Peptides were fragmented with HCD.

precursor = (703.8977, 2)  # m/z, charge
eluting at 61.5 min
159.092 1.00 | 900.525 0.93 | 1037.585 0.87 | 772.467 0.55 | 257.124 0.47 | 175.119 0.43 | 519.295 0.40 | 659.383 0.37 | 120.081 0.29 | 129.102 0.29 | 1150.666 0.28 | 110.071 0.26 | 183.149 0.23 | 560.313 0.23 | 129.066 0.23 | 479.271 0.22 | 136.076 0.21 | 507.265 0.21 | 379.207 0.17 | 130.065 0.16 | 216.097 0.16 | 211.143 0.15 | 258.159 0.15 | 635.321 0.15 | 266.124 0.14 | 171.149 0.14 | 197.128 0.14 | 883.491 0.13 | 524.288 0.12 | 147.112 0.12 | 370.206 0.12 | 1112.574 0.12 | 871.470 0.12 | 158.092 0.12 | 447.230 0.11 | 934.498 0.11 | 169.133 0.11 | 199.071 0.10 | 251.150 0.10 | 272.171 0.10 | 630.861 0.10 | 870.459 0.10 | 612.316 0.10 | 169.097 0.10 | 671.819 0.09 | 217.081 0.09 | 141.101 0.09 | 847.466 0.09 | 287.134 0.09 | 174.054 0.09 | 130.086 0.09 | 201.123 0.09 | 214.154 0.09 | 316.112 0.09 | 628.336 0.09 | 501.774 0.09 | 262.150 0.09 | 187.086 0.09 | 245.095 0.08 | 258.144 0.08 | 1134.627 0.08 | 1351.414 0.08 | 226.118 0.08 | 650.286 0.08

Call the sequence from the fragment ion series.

The precursor ion at m/z 703.8977 carries charge 2+, so its neutral mass is 1405.781 Da.

y series, C-terminal residue first, counted from water plus a proton (19.018):
y1 175.119: +156.101 = R
y ion 447.230: +272.111 = residues left unassigned
y ion 560.313: +113.083 = L/I
y ion 659.383: +99.070 = V
y ion 772.467: +113.084 = L/I
y ion 900.525: +128.058 = Q
y ion 1037.585: +137.060 = H
y ion 1150.666: +113.081 = L/I
Final y -> MH+: 256.12 = perhaps Q + Q

We read the b series from the N-terminus, starting from a proton (1.007):
b ion 129.066: +128.059 = a gap (could be Q, or A + G, in either order)
b ion 257.124: +128.058 = Q
b ion 370.206: +113.082 = L/I
b ion 507.265: +137.059 = H
b ion 635.321: +128.056 = Q

Partial sequence: <128.059>QLHQLVL<272.111>R. L = Leu or Ile.

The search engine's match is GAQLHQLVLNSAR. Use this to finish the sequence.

128.059 = GA (calculated 128.059)
272.111 = NSA (calculated 272.112)
The peptide's calculated mass is 1405.779 Da.

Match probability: 99%
Peaks accounted for: y1+ at 175.119; y4+ at 447.230; y5+ at 560.313; y6+ at 659.383; y7+ at 772.467; y8+ at 900.525; y9+ at 1037.585; y9++ at 519.295; y10+ at 1150.666; b2+ at 129.066; b3+ at 257.124; b4+ at 370.206; b5+ at 507.265; b6+ at 635.321; y1-NH3+ at 158.092; y8-NH3+ at 883.491; y11-H2O++ at 630.861; a5+ at 479.271; internal-LH at 251.150; internal-HQ at 266.124; internal-QLH at 379.207; imm(H) at 110.071